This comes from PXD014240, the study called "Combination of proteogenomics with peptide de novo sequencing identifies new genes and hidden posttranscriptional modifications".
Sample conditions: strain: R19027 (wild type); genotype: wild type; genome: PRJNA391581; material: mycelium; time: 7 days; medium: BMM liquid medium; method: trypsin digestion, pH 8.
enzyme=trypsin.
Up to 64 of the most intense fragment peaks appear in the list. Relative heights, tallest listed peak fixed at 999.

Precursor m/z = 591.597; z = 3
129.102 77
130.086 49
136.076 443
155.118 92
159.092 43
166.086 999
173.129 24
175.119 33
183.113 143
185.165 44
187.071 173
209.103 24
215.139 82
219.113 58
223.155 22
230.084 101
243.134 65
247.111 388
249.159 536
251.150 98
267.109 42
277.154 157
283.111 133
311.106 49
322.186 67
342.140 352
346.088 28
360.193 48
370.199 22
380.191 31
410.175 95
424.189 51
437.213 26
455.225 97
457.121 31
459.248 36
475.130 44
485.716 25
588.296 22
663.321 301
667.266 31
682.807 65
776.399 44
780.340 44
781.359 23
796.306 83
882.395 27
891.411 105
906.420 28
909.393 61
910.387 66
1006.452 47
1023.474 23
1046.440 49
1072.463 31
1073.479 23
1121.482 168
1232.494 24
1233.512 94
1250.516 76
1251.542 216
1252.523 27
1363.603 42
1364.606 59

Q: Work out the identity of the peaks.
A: 136.076 imm Y; 183.113 b2-CH4SO; 187.071 y2-H2O; 219.113 a2; 247.111 b2; 322.186 int IAH; 342.140 y3; 346.088 int DDD; 380.191 int IHE; 410.175 b3; 424.189 int M(+15.99)YL; 437.213 y4-H2O; 455.225 y4; 459.248 int AHIH; 475.130 int EDDD; 663.321 y6; 776.399 y7; 1006.452 y9; 1121.482 y10; 1232.494 y11-H2O; 1250.516 y11; 1363.603 y12; 1364.606 y12 isotope

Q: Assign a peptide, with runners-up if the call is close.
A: VM(+15.99)YLEDDDIAHIHEG (high)

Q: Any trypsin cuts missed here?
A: None present.